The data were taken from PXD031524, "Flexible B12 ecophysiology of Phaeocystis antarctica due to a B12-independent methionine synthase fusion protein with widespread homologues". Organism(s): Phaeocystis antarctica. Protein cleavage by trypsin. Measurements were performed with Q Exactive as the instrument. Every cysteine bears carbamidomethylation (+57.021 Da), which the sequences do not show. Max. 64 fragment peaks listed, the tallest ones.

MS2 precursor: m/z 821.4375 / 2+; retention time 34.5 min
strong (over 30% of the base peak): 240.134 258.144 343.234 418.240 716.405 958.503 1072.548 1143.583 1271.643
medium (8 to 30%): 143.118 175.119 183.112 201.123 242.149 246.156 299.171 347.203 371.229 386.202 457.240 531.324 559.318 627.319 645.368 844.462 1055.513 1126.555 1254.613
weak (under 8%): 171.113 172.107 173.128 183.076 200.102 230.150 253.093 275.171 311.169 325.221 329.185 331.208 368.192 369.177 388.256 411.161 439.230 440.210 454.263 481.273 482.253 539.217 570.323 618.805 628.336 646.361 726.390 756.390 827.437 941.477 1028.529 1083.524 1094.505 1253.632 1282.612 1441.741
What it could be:
#1 LSGIQANNQANLATAR: 0.99
Error: +0.6 ppm
Cleavages seen: 14 of 15
Protein match: Uncharacterized protein (PANT1444_LOCUS3508, A0A7S0H9H3)
Neutral mass: 1640.860 Da
Peak annotations:
m/z 1143.583: y11
m/z 1271.643: y12
m/z 1072.548: y10
m/z 716.405: y7
m/z 240.134: b3-H2O
m/z 258.144: b3
m/z 343.234: a4
m/z 958.503: y9
m/z 418.240: y4
m/z 844.462: y8
m/z 1254.613: y12-NH3
m/z 347.203: y3
m/z 143.118: GI-CO internal
m/z 645.368: y6
m/z 175.119: y1
m/z 531.324: y5
m/z 1055.513: y10-NH3
m/z 627.319: y12-H2O^2
m/z 1126.555: y11-NH3
m/z 371.229: b4
m/z 246.156: y2
m/z 386.202: SGIQ internal
m/z 299.171: GIQ internal
m/z 242.149: IQ internal
m/z 183.112: b2-H2O
m/z 201.123: b2
m/z 200.102: QA internal
m/z 230.150: a3
m/z 941.477: y9-NH3
m/z 827.437: y8-NH3
m/z 171.113: GI internal
m/z 1253.632: y12-H2O
m/z 570.323: b6
m/z 1441.741: y14
m/z 481.273: b5-H2O
m/z 628.336: y6-NH3
m/z 173.128: a2
m/z 172.107: QA-CO internal